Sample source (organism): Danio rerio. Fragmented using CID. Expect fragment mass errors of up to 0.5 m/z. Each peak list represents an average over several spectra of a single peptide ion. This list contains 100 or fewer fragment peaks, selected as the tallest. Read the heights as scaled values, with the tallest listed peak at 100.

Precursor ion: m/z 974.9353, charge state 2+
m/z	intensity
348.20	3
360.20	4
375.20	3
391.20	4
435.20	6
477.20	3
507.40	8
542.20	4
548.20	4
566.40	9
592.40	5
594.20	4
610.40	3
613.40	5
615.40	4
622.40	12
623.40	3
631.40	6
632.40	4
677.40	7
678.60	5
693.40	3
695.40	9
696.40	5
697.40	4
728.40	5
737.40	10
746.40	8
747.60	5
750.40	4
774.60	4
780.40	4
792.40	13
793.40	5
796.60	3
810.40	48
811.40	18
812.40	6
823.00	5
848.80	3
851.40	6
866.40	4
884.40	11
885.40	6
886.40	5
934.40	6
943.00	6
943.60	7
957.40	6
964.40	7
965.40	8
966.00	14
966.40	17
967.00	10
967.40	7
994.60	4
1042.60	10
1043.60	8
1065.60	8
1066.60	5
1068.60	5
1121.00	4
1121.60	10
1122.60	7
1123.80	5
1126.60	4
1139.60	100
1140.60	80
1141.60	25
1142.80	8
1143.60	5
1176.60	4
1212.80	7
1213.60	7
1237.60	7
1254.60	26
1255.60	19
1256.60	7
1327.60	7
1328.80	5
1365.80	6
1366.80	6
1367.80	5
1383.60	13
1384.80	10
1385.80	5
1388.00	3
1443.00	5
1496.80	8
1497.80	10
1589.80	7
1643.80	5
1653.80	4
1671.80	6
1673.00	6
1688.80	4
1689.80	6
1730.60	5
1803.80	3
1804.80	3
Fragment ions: y3 = 360.20; b4-H2O = 435.20; y4 = 507.40; b5 = 566.40; y5 = 622.40; y5 isotope = 623.40; b6-H2O = 677.40; b6 = 695.40; b6 isotope = 696.40; y6 = 737.40; b7-H2O = 792.40; b7 = 810.40; b7 isotope = 811.40; y7 = 884.40; y7 isotope = 885.40; b9 = 964.40; precursor-H2O++ = 966.00; y9 = 1042.60; y9 isotope = 1043.60; b10 = 1065.60; b10 isotope = 1066.60; y10-H2O = 1121.60; y10 = 1139.60; y10 isotope = 1140.60; y11-NH3 = 1237.60; y11 = 1254.60; y11 isotope = 1255.60; b12 = 1327.60; y12 = 1383.60; y13 = 1496.80; b14 = 1589.80; y14 = 1643.80; b15 = 1688.80; b15 isotope = 1689.80
What it could be: {"M(ox)ASFLEDPGTFDDFVNK": 0.99}
PTMs: oxidation on M1
Elemental formula: C87H125N19O30S
Theoretical neutral mass: 1947.8560 Da
Cleavages seen: 13 of 16